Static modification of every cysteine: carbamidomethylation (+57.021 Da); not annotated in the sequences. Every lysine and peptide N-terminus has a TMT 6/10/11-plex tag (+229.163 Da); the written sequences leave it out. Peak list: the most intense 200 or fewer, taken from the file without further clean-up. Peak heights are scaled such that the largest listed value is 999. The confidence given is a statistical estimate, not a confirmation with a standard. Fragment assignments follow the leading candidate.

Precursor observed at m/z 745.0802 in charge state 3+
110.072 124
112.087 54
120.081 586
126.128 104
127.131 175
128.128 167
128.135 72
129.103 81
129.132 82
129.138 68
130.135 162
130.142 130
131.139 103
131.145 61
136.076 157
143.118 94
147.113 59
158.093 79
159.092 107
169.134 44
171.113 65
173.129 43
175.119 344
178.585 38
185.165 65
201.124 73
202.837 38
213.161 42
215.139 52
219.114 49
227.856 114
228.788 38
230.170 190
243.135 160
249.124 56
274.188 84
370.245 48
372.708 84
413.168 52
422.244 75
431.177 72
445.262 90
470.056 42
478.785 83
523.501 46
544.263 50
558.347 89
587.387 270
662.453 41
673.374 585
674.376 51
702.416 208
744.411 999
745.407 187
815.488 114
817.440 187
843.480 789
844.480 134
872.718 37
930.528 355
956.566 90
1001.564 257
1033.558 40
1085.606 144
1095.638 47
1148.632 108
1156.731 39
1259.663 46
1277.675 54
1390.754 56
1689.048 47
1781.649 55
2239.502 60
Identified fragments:
y1 +R: 175.12
y2 +V: 274.19
y5 +SLL: 587.39
y6 +D: 702.42
y7 +D: 817.44
y8 +I: 930.53
y9 +A: 1001.56
y10 +F: 1148.63
y11 +E: 1277.68
y12 +I: 1390.75
b2 +TN: 445.26
b3 +L: 558.35
b4 +D: 673.37
b6 +AV: 843.48
b7 +I: 956.57
b8 +E: 1085.61
y1-17: 158.09
y3-17: 370.25
y11-18: 1259.66
a6: 815.49
AV-28 internal: 143.12
AV internal: 171.11
SL-28 internal: 173.13
VI-28 internal: 185.17
SL internal: 201.12
VI internal: 213.16
IE-28 internal: 215.14
FA internal: 219.11
IE internal: 243.14
IDDS internal: 431.18
Imm-R-17: 112.09
Imm-F: 120.08
tag ion: 230.17
reporter: 126.13
reporter: 127.13
reporter: 128.13
reporter: 128.14
reporter: 129.13
reporter: 129.14
reporter: 130.14
reporter: 130.14
reporter: 131.14
reporter: 131.15
b4 13C: 674.38
b6 13C: 844.48
ID: TNLDAVIEFAIDDSLLVR
ID confidence: 99%
Close rivals: nothing close
Calculated monoisotopic mass: 2232.2205 Da; Precursor error: -0.8 ppm; Explained intensity: 71%; Bonds covered: 13 of 17; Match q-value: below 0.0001; From protein: Adenylate kinase 2 (Ak2, Q9U915); Protein's organism: Drosophila melanogaster; Measured neutral mass: 2232.219 Da; Residues the ladder does not order: T1-N2, A5-V6, S14-L16

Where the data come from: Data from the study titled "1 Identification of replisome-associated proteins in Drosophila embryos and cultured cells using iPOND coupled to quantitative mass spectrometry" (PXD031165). Species of origin: Drosophila melanogaster. Proteolysis: trypsin. Fragmented by HCD.